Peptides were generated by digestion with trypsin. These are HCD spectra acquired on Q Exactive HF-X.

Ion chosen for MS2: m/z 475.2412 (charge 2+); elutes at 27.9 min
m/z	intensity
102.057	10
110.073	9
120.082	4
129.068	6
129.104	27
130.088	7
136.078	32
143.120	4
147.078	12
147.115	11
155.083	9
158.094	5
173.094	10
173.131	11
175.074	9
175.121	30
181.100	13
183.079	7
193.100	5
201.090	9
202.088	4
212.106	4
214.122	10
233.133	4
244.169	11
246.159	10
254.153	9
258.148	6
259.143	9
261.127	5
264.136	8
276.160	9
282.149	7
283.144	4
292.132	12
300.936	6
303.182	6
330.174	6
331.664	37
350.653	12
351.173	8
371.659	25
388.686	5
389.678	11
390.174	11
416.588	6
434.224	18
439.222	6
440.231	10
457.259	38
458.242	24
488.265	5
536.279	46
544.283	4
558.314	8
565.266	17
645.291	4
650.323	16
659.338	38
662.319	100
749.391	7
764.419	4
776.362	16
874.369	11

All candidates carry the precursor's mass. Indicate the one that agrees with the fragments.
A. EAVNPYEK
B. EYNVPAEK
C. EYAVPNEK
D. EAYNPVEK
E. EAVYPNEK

A: EAVNPYEK. Matched ions (b and y): 7 for A, 2 for B, 2 for C, 4 for D and 5 for E.

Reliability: near certain, 99%
Interpreted peaks: {"y1": 147.115, "y2": 276.160, "y3": 439.222, "y4": 536.279, "y5": 650.323, "y6": 749.391, "b2": 201.090, "y1-H2O": 129.104, "y1-NH3": 130.088, "y2-H2O": 258.148, "b2-H2O": 183.079, "b3-H2O": 282.149, "a1": 102.057, "a2": 173.094, "PYE internal": 390.174, "immonium Y": 136.078}
Probable co-eluting peptide: SSNPMMQR [z=2] - b2 175.074, y1 175.121, y2 303.182, y3 434.224, y4 565.266, y5 662.319, y6 776.362